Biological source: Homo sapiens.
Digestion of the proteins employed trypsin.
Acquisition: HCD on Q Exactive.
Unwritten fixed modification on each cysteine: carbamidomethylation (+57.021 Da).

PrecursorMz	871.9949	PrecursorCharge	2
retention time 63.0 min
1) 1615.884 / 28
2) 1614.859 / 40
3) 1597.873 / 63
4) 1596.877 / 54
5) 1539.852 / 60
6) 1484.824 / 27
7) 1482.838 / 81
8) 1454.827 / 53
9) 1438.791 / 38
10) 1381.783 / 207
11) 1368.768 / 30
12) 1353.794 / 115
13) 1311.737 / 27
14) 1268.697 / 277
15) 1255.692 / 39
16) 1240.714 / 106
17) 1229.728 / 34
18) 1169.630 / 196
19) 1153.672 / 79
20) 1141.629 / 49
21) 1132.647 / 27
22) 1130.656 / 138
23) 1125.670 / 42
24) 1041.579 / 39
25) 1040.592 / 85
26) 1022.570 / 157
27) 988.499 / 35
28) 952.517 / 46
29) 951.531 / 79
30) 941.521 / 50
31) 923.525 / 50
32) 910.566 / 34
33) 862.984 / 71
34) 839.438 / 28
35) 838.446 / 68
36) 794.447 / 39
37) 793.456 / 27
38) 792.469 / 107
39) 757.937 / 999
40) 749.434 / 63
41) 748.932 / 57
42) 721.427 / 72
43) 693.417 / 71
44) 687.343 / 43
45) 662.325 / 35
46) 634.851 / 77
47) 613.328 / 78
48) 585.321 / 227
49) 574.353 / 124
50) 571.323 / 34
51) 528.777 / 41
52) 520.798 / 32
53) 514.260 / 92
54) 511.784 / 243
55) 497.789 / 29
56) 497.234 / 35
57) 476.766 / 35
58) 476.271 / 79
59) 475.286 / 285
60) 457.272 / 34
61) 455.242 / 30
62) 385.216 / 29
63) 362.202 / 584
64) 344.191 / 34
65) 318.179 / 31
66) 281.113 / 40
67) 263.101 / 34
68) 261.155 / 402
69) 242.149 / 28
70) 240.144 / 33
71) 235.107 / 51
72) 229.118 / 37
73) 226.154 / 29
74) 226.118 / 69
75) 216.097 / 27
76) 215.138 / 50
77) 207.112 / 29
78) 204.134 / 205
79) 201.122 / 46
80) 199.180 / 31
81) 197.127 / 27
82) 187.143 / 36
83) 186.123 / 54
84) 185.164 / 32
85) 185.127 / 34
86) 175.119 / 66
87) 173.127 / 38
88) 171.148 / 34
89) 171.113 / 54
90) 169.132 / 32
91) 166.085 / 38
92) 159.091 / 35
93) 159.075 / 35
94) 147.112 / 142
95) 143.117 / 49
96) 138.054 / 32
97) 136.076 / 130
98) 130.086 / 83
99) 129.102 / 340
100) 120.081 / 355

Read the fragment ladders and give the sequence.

In neutral form, the 2+ precursor at m/z 871.9949 has a mass of 1741.975 Da.

Start at 19.018 (water plus a proton) and follow the y series from the C-terminus:
y1 147.112: +128.094 = K
y2 204.134: +57.022 = G
y3 261.155: +57.021 = G
y4 362.202: +101.047 = T
y5 475.286: +113.084 = L/I
y6 574.353: +99.067 = V
y7 721.427: +147.074 = F
y8 792.469: +71.042 = A
y(n) 1130.656: +338.187 = a gap of unknown composition
y(n) 1229.728: +99.072 = V
Last y -> MH+ (whole peptide): 513.25 = a gap of unknown composition

Series: b; read from: N-terminus; start: a proton (1.007):
b2 229.118: +228.111 = a gap, perhaps D + L/I, or E + V, or M + P
b4 514.260: +285.142 = a gap, perhaps E + R, or V + W
b5 613.328: +99.068 = V
b7 838.446: +225.118 = a gap, perhaps P + Q
b8 951.531: +113.085 = L/I
b9 1022.570: +71.039 = A
b10 1169.630: +147.060 = F
b11 1268.697: +99.067 = V
b12 1381.783: +113.086 = L/I
b13 1482.838: +101.055 = T
b14 1539.852: +57.014 = G
b15 1596.877: +57.025 = G
The last b ion falls 128.09 short of MH+ minus water, which corresponds to K

So far the sequence reads (228.111 Da)(285.142 Da)V(225.118 Da)LAFVLTGGK, with masses in place of the unread parts. Leu and Ile weigh the same, so both are written L.

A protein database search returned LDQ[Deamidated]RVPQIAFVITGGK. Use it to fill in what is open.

LD weighs 228.111, for the gap of 228.111.
Q[Deamidated]R weighs 285.144, for the gap of 285.142.
PQ weighs 225.111, for the gap of 225.118.
The peptide's calculated mass is 1741.973 Da.

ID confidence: 0.99
Labelled peaks: {"120.081": "F immonium", "129.102": "y_1-H2O", "130.086": "y_1-NH3", "147.112": "y_1", "159.075": "internal-TG", "169.132": "internal-VP-CO", "185.127": "internal-IA", "186.123": "y_2-H2O", "187.143": "internal-IT-CO", "197.127": "internal-VP", "201.122": "a_2", "204.134": "y_2", "215.138": "internal-IT", "216.097": "internal-TGG", "226.118": "internal-PQ", "229.118": "b_2", "242.149": "internal-QI", "261.155": "y_3", "318.179": "internal-AFV", "344.191": "y_4-H2O", "362.202": "y_4", "385.216": "internal-Q[Deamidated]RV", "457.272": "y_5-H2O", "475.286": "y_5", "476.271": "b_8^2", "497.234": "b_4-NH3", "511.784": "b_9^2", "514.260": "b_4", "574.353": "y_6", "585.321": "b_10^2", "613.328": "b_5", "634.851": "b_11^2", "693.417": "y_13^2", "721.427": "y_7", "748.932": "y_14-H2O^2", "749.434": "y_14-NH3^2", "757.937": "y_14^2", "792.469": "y_8", "838.446": "b_7", "862.984": "precursor-H2O^2", "923.525": "a_8", "951.531": "b_8", "1022.570": "b_9", "1130.656": "y_11", "1141.629": "a_10", "1169.630": "b_10", "1229.728": "y_12", "1268.697": "b_11", "1353.794": "a_12", "1381.783": "b_12", "1454.827": "a_13", "1482.838": "b_13", "1539.852": "b_14", "1596.877": "b_15", "1597.873": "b_15+i"}